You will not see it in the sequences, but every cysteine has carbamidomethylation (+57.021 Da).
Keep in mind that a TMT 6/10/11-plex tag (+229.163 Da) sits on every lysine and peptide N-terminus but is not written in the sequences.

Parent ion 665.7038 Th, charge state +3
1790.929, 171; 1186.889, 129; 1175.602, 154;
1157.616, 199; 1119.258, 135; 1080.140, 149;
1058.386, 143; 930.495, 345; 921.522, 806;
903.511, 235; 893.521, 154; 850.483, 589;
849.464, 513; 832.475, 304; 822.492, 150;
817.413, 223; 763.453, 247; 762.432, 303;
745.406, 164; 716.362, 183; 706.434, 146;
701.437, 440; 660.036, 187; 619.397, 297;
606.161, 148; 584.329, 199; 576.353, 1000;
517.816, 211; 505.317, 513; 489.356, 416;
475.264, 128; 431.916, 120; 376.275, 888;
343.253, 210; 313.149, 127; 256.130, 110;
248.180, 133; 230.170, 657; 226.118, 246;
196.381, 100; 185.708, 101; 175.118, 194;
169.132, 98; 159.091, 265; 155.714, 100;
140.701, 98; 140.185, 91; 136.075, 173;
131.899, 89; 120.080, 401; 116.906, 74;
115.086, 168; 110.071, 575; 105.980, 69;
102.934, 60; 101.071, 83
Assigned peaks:
m/z 376.28: y1
m/z 505.32: y2
m/z 576.35: y3
m/z 762.43: y4
m/z 849.46: y5
m/z 343.25: b1
m/z 619.40: b3
m/z 706.43: b4
m/z 763.45: b5
m/z 850.48: b6
m/z 921.52: b7
m/z 832.48: b6-18
m/z 903.51: b7-18
m/z 822.49: a6
m/z 893.52: a7
m/z 226.12: internal-PQ
m/z 256.13: internal-SAP
m/z 313.15: internal-PQS
m/z 101.07: Q immonium
m/z 136.08: Y immonium
m/z 159.09: W immonium
m/z 230.17: cleaved tag
Best candidate: IYISGSAPQSWAEK (very high, 99%)
Chemical formula: C86[13C]8H145N19[15N]2O26
Calculated monoisotopic mass: 1994.0879 Da
Share of listed intensity explained: 56%
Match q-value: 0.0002
Protein: SMB domain-containing protein (VTN, A0ABI8A335)
Location: 345-358
Measured neutral mass: 1994.090 Da
Order taken from the database: Y2-I3, P8-Q9

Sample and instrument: The analysed material came from Felis catus. Sample details: material: kidney cortex. Digest: trypsin. Measured on Orbitrap Fusion Lumos.